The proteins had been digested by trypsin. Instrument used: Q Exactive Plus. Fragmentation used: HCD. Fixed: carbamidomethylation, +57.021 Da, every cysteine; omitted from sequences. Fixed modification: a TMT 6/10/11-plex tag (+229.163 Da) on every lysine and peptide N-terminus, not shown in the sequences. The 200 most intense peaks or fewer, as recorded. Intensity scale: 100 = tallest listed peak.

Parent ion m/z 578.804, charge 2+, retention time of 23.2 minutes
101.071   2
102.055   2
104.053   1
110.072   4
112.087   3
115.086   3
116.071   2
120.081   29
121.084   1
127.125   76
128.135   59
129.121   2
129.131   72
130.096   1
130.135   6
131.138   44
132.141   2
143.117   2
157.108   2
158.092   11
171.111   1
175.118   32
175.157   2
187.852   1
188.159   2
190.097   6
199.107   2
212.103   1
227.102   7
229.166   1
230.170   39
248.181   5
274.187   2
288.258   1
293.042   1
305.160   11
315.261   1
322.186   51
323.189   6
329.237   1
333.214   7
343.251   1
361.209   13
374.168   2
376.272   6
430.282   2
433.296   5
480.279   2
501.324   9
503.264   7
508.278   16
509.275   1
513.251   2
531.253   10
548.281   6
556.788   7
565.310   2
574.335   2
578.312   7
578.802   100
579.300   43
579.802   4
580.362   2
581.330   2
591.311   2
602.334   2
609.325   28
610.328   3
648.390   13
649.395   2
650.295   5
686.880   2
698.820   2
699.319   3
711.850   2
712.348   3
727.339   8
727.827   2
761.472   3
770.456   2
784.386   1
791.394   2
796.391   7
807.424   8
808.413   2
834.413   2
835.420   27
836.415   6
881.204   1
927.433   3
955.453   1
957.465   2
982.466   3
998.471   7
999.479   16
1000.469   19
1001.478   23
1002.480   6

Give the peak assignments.
175.118 y1 +R, 322.186 y2 +F, 548.281 y4 +PE, 796.391 y6 +FT, 361.209 b1 +M, 508.278 b2 +F, 609.325 b3 +T, 835.420 b5 +PE, 157.108 y1-H2O, 158.092 y1-NH3, 305.160 y2-NH3, 531.253 y4-NH3, 591.311 b3-H2O, 333.214 a1, 480.279 a2, 581.330 a3, 807.424 a5, 578.802 prec++, 171.111 internal-TP-CO, 199.107 internal-TP, 227.102 internal-PE, 374.168 internal-PEF, 102.055 immonium E, 104.053 immonium M, 112.087 immonium R-NH3, 120.081 immonium F, 230.170 tag ion, 127.125 tag reporter, 128.135 tag reporter, 129.131 tag reporter, 130.135 tag reporter, 131.138 tag reporter, 121.084 immonium F isotope, 132.141 tag reporter isotope, 323.189 y2 isotope, 579.300 prec++ isotope, 579.802 prec++ 2nd isotope, 610.328 b3 isotope

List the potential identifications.
MFTPEFR
Confidence: probable
Not ruled out: n/a

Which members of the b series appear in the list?
b1, b2, b3 and b5.

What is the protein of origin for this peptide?
ATP-dependent Clp protease ATP-binding subunit ClpA (clpA, A0A5P6NAW6), residues 645 to 651 (not unique: other genes encoding it, 1).

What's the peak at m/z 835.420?
m/z 835.420 is identified as b5, representing the first 5 residues (MFTPE), charge 1+.